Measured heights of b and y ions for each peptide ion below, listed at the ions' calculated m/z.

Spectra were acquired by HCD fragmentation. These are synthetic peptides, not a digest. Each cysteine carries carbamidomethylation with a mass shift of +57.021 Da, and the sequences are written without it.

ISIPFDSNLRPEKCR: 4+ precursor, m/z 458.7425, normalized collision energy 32
-----
175.119|8 (y1)
201.123|28 (b2)
335.150|2 (y2)
411.260|2 (b4)
423.224|4 (y6++)
463.245|5 (y3)
479.766|10 (y7++)
506.921|95 (y12+++)
536.788|10 (y8++)
544.616|2 (y13+++)
580.304|57 (y9++)
592.287|1 (y4)
637.817|92 (y10++)
689.340|10 (y5)
711.351|100 (y11++)
759.878|54 (y12++)
760.388|48 (b7)
-----

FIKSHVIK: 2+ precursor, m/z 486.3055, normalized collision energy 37
-----
147.113|98 (y1)
260.197|41 (y2)
261.160|15 (b2)
307.176|9 (b5++)
356.229|10 (y6++)
356.711|3 (b6++)
359.265|12 (y3)
412.771|7 (y7++)
476.287|4 (b4)
496.324|23 (y4)
583.356|62 (y5)
613.346|27 (b5)
711.451|100 (y6)
824.535|16 (y7)
825.498|8 (b7)
-----

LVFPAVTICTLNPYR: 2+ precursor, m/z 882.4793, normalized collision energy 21
-----
175.119|2 (y1)
213.160|22 (b2)
360.228|12 (b3)
435.235|14 (y3)
457.281|2 (b4)
528.318|4 (b5)
549.278|11 (y4)
627.386|10 (b6)
702.869|100 (y12++)
728.434|4 (b7)
763.410|4 (y6)
776.403|85 (y13++)
841.518|2 (b8)
923.440|15 (y7)
1036.524|9 (y8)
1102.597|1 (b10)
1137.572|24 (y9)
1215.681|2 (b11)
1236.641|6 (y10)
1307.678|4 (y11)
1329.724|3 (b12)
1404.730|29 (y12)
1551.799|5 (y13)
-----

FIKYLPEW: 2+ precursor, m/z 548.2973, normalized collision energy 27
-----
205.097|100 (y1)
261.160|14 (b2)
334.140|5 (y2)
381.731|5 (b6++)
389.255|5 (b3)
431.193|59 (y3)
446.252|2 (b7++)
544.277|5 (y4)
552.318|19 (b4)
665.402|61 (b5)
762.455|7 (b6)
835.435|50 (y6)
891.497|65 (b7)
948.519|7 (y7)
-----

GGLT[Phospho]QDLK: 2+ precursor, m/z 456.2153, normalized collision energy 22
-----
115.050|7 (b2)
147.113|55 (y1)
228.134|23 (b3)
260.197|100 (y2)
375.224|24 (y3)
399.194|47 (y6++)
409.148|3 (b4)
427.705|25 (y7++)
503.282|30 (y4)
652.234|36 (b6)
684.296|46 (y5)
765.318|9 (b7)
797.380|9 (y6)
854.402|1 (y7)
-----

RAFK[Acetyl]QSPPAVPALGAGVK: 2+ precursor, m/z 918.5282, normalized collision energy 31
-----
147.113|9 (y1)
246.181|6 (y2)
303.203|16 (y3)
374.240|6 (y4)
431.261|24 (y5)
513.280|17 (b9++)
544.345|5 (y6)
562.814|7 (b10++)
646.859|6 (b12++)
712.435|51 (y8)
760.410|20 (b6)
811.504|4 (y9)
1025.553|22 (b9)
1076.646|7 (y12)
1124.621|100 (b10)
1292.711|17 (b12)
1405.795|15 (b13)
1462.817|6 (b14)
1533.854|6 (b15)
1590.875|8 (b16)
-----

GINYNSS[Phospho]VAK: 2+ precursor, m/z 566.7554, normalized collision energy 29
-----
147.113|22 (y1)
171.113|58 (b2)
218.150|19 (y2)
285.156|46 (b3)
317.218|12 (y3)
424.681|4 (y7++)
448.219|5 (b4)
481.703|8 (y8++)
484.217|7 (y4)
571.249|16 (y5)
685.292|59 (y6)
848.355|61 (y7)
962.398|100 (y8)
-----